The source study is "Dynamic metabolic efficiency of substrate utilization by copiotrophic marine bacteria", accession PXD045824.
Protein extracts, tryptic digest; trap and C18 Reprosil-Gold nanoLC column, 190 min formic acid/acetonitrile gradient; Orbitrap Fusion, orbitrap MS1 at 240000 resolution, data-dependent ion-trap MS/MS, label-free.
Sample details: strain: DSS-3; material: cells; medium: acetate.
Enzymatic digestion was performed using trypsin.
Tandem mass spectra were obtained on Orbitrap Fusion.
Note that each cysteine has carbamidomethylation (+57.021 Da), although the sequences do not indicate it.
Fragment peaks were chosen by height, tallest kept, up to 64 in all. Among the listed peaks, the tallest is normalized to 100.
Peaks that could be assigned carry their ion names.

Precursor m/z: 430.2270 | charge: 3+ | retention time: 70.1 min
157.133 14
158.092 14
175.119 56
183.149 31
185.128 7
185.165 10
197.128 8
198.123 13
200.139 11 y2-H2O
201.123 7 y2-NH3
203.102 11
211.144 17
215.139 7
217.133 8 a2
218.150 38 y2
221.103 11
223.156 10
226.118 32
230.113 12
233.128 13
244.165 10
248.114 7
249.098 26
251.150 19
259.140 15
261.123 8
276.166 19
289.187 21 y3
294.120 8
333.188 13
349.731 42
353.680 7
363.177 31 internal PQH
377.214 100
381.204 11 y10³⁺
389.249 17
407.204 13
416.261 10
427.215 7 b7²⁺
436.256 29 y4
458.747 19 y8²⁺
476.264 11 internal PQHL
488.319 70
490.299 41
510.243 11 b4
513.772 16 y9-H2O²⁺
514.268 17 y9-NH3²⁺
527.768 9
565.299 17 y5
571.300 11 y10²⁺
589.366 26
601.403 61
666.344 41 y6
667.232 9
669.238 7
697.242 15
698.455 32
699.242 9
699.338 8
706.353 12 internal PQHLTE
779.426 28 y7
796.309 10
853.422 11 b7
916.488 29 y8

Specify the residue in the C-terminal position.
That is lysine (K).

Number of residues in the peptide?
Number of residues: 11.

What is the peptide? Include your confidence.
FPQHLTEFAAK (0.99)